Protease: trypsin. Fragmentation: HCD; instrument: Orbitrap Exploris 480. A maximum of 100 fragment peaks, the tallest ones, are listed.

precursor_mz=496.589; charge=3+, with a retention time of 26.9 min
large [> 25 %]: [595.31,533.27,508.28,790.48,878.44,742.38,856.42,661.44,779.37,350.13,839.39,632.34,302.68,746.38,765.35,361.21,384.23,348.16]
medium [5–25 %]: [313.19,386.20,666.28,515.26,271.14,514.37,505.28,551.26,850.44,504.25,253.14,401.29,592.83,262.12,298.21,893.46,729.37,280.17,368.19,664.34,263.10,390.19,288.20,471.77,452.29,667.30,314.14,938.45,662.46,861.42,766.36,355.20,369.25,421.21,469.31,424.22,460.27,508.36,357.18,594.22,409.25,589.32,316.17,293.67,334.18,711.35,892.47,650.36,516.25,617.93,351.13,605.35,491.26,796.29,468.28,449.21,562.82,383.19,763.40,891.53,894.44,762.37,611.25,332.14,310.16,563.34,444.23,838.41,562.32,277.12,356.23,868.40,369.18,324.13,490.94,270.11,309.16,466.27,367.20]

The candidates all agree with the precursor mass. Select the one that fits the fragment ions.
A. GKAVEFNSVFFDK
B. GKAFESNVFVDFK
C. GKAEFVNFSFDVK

C = GKAEFVNFSFDVK.

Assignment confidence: 99%
Ions assigned: y5 595.31; b5 533.27; y4 508.28; y6 742.38; y7 856.42; internal SFD 350.13; y7-NH3 839.39; b6 632.34; b7 746.38; y3 361.21; internal AEF 348.16; b4 386.20; b5-H2O 515.26; a5 505.28; b8 893.46; b4-H2O 368.19; y8-NH3 938.45; internal SFDV 449.21; y7-H2O 838.41